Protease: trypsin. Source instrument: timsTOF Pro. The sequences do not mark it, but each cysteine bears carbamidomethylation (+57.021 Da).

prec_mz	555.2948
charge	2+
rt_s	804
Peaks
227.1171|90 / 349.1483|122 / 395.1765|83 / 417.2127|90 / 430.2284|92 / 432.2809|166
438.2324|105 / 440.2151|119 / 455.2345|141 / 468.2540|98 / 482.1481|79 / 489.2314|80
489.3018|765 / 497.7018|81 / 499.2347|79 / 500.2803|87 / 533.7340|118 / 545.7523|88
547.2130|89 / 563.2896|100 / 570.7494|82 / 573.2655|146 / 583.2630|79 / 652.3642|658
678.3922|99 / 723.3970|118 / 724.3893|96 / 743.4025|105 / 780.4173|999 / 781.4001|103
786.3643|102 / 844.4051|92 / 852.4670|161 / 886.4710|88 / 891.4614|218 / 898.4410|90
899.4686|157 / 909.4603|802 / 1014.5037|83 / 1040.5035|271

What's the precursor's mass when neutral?
Neutral mass: 1108.575 Da; formula: (m/z − 1.00728) × 2.

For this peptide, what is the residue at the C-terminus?
Residue: lysine (K).

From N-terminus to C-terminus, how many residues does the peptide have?
11 residues long.

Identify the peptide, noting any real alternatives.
{"SLEGAYGIATK": 0.99}

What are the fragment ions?
780.4173 y8
909.4603 y9
489.3018 y5
652.3642 y6
891.4614 y9-H2O
432.2809 y4
455.2345 y9²⁺
349.1483 int(GAYG)
440.2151 b5-H2O
723.3970 y7
844.4051 b9-H2O

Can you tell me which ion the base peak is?
m/z: 780.4173 | Ion: y8 | Description: the last 8 residues (GAYGIATK), charge 1+

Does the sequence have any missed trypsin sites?
Count: 0.